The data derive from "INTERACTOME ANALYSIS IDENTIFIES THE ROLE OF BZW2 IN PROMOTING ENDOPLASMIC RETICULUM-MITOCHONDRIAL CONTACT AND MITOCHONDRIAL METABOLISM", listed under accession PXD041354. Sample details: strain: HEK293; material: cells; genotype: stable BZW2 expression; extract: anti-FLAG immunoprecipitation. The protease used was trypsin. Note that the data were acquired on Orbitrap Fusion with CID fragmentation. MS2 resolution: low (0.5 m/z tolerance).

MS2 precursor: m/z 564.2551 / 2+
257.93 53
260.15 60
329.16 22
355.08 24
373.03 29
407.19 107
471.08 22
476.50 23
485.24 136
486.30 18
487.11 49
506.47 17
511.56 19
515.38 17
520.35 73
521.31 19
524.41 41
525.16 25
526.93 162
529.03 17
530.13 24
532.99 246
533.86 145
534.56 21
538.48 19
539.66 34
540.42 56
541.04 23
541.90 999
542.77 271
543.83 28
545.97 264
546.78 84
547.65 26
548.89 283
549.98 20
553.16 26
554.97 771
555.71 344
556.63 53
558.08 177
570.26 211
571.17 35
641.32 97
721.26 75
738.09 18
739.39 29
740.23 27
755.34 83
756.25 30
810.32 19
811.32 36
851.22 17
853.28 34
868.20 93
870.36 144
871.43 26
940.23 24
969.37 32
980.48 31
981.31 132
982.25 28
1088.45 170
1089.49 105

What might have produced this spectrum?
(+43.01)-DVDNAYM(+15.99)IK - 85%; else none of these - 15%

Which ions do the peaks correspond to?
260.15: y2 | 407.19: y3 | 570.26: y4 | 641.32: y5 | 755.34: y6 | 870.36: y7 | 969.37: y8 | 485.24: y8++ | 257.93: b2 | 373.03: b3 | 487.11: b4 | 558.08: b5 | 721.26: b6 | 868.20: b7 | 981.31: b8 | 553.16: y4-NH3 | 853.28: y7-NH3 | 355.08: b3-H2O | 851.22: b7-NH3 | 554.97: parent-H2O++ | 571.17: y4 isotope | 756.25: y6 isotope | 871.43: y7 isotope | 982.25: b8 isotope

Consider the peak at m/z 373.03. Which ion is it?
m/z 373.03 is due to b3, that is, the first 3 residues (DVD), charge 1+.

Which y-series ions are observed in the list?
y2, y3, y4, y5, y6, y7 and y8.

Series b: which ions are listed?
b2, b3, b4, b5, b6, b7 and b8.